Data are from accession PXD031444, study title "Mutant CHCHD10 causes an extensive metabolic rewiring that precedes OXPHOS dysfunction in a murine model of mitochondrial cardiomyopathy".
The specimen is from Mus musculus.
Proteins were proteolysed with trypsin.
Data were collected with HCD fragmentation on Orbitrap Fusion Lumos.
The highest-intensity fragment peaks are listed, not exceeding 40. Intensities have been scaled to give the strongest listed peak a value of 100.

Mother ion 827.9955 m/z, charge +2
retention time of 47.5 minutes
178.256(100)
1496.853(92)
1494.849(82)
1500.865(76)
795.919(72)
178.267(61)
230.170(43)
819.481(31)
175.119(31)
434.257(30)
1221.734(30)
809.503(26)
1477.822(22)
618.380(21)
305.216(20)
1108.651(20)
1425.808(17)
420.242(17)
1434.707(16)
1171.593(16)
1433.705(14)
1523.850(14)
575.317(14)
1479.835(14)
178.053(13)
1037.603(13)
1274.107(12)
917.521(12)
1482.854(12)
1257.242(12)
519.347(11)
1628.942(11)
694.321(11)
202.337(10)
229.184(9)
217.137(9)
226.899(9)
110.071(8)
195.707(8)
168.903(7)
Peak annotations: 175.12 is y1, 809.50 is y4, 1037.60 is y6, 1108.65 is y7, 1221.73 is y8, 434.26 is b1, 618.38 is b3, 917.52 is b6, 519.35 is a2, 819.48 is precursor-NH3^2, 305.22 is tag ion
Shortlist:
- [+304.2071]-ELAVEAMK[+304.2071]R	secure, 99%
PTMs: a TMTpro tag on the N-terminus and a TMTpro tag on K8; Elemental formula: C60[13C]14H129N15[15N]4O20S; Error: +1.9 ppm; Cleavages seen: 6 of 8; From protein: Filamin-binding LIM protein 1 (Fblim1, Q71FD7); Location: 196-204; Taxon: Mus musculus; Precursor neutral mass: 1653.976 Da; Order not shown by the fragments: V4-E5, M7-K8